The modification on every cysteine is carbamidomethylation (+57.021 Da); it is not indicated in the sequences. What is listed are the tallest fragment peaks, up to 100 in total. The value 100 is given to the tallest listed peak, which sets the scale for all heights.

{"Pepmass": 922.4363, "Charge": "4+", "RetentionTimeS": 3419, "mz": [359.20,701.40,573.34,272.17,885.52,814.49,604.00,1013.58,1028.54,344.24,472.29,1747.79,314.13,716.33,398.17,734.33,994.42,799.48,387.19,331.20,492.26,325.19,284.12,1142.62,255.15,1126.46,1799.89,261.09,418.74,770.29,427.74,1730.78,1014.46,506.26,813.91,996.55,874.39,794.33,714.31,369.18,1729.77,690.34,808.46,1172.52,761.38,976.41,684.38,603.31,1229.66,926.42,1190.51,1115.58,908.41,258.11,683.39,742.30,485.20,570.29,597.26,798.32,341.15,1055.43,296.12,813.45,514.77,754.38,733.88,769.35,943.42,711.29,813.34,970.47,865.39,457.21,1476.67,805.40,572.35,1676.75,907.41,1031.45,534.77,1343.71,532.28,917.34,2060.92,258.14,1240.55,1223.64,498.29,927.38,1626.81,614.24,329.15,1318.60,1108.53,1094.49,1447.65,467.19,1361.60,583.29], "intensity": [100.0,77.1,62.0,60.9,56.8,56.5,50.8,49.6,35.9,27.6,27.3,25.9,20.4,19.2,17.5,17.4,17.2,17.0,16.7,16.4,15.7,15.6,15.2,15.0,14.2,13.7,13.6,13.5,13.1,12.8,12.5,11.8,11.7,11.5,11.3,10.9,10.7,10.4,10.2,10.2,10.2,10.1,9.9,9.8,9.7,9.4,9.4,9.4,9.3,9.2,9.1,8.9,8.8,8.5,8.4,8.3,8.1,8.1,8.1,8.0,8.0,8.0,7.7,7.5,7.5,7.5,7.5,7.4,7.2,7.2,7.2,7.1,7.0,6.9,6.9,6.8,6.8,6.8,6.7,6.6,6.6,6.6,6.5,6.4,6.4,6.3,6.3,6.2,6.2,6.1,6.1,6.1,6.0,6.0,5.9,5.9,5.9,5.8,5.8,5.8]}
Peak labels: y2 (272.17), y3 (359.20), y4 (472.29), y5 (573.34), y6 (701.40), y8 (885.52), y9 (1013.58), y10 (1142.62), y15 (1626.81), y15 2+ (813.91), y18 2+ (970.47), b2 (258.14), b3 (387.19), b6 (734.33), b8 (994.42), b11 (1318.60), b12 (1447.65), b14 (1676.75), b15 (1747.79), b15 2+ (874.39), b18 (2060.92), b21 2+ (1172.52), y2-NH3 (255.15), y9-NH3 (996.55), y9-H2O 2+ (498.29), y15-NH3 2+ (805.40), b3-H2O (369.18), b6-H2O (716.33), b8-H2O (976.41), b15-H2O (1729.77), b15-H2O 2+ (865.39), int QE (258.11), int P[+15.9949]M[+15.9949] (261.09), int PGE (284.12), int EPS-H2O (296.12), int EPS (314.13), int PVQ (325.19), int EQA (329.15), int PGEN (398.17), int P[+15.9949]M[+15.9949]PV (457.21), int PGENS (485.20), int PGENSE (614.24), int P[+15.9949]M[+15.9949]PVQE (714.31), b15-H2O isotope (1730.78)
Potential peptides: {"EKEPSYP[+15.9949]M[+15.9949]PVQETQAPESPGENSEQALQTLSPR": 0.90}
Modifications: oxidation on P7 and oxidation on M8 | Molecular formula: C155H244N42O60S | Mass error: +2.9 ppm | Matched intensity: 57% | Protein match: Mitochondrial antiviral-signaling protein (MAVS, Q7Z434) | Species: Homo sapiens | Measured neutral mass: 3685.716 Da

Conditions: The sample is from Homo sapiens. Experimental condition: strain: HEK293; material: immunoprecipitated MAVS protein gel band; genotype: MAVS overexpression (plasmid transfection); time: 24 h after transfection; extract: MAVS immunoprecipitation, in-gel trypsin digest. Proteins were subjected to digestion with trypsin. Instrument and fragmentation method: Orbitrap Exploris 480, HCD.